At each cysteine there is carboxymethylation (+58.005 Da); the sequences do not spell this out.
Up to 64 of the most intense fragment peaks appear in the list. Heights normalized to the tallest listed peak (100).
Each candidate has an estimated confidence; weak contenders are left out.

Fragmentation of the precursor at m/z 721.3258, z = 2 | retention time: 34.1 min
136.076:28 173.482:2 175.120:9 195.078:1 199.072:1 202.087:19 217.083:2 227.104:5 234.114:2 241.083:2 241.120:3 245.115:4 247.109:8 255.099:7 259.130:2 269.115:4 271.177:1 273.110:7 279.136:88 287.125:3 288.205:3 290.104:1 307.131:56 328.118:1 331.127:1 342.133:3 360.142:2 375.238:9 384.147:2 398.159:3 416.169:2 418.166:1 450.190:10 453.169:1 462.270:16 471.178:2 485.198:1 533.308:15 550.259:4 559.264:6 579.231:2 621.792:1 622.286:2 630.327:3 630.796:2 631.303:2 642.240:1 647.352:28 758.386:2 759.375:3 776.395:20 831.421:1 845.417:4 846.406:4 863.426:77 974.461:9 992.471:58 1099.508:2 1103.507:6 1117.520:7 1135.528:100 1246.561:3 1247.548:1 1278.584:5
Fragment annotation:
175.120 → y1
288.205 → y2
375.238 → y3
462.270 → y4
533.308 → y5
647.352 → y6
776.395 → y7
863.426 → y8
992.471 → y9
1135.528 → y10
1278.584 → y11
307.131 → b2
450.190 → b3
579.231 → b4
271.177 → y2-NH3
630.327 → y6-NH3
758.386 → y7-H2O
759.375 → y7-NH3
845.417 → y8-H2O
846.406 → y8-NH3
974.461 → y9-H2O
1117.520 → y10-H2O
559.264 → y10-H2O 2+
630.796 → y11-H2O 2+
279.136 → a2
199.072 → internal ES-H2O
217.083 → internal ES
245.115 → internal E(+14.02)E-CO
255.099 → internal E(+14.02)E-H2O
259.130 → internal E(+14.02)E(+14.02)-CO
269.115 → internal E(+14.02)E(+14.02)-H2O
273.110 → internal E(+14.02)E
287.125 → internal E(+14.02)E(+14.02)
331.127 → internal SEN
342.133 → internal E(+14.02)ES-H2O
360.142 → internal E(+14.02)ES
398.159 → internal E(+14.02)E(+14.02)E-H2O
416.169 → internal E(+14.02)E(+14.02)E
136.076 → imm Y
631.303 → y11-H2O 2+ isotope
What it could be:
  YE(+14.02)E(+14.02)ESENASSLR, 85%
Modifications: methylation on E2 and methylation on E3 | Elemental formula: C59H92N16O26 | Calculated monoisotopic mass: 1440.6369 Da | Precursor mass error: +0.1 ppm | Cleavages seen: 11 of 11 | Order taken from the database: none

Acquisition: The analysed material came from Mytilus edulis. The proteins underwent trypsin digestion. The mass spectrometer was Orbitrap Fusion.